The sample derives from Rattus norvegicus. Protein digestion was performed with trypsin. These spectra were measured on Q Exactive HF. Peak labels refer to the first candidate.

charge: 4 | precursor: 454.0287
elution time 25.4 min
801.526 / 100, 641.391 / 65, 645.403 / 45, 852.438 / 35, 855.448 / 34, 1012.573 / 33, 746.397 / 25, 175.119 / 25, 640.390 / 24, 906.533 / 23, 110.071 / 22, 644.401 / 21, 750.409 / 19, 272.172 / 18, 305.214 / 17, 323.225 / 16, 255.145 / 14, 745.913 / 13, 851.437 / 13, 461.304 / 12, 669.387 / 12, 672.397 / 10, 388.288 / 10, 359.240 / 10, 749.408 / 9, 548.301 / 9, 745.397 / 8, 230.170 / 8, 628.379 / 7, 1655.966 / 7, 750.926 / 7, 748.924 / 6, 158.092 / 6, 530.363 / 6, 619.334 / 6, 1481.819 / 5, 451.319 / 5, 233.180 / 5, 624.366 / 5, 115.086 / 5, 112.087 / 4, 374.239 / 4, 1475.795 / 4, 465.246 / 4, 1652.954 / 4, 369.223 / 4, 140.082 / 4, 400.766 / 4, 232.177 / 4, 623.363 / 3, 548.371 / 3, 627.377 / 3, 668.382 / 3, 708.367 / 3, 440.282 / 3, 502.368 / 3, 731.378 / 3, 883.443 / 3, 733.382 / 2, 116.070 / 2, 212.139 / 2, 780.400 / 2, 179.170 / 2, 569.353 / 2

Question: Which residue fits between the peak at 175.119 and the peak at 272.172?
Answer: The difference is 97.053, which corresponds to proline (P), residue mass 97.053.

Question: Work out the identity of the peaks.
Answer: 112.09 imm(R-17), 158.09 y1-17, 175.12 y1, 255.15 y2-17, 272.17 y2, 305.21 intact tag, 465.25 b1, 801.53 y4, 1012.57 b3

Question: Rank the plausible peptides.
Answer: (+304.21)-C(+57.02)K(+304.21)DPK(+304.21)PR
Match confidence: 95%

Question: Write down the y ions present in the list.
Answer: y1, y2 and y4.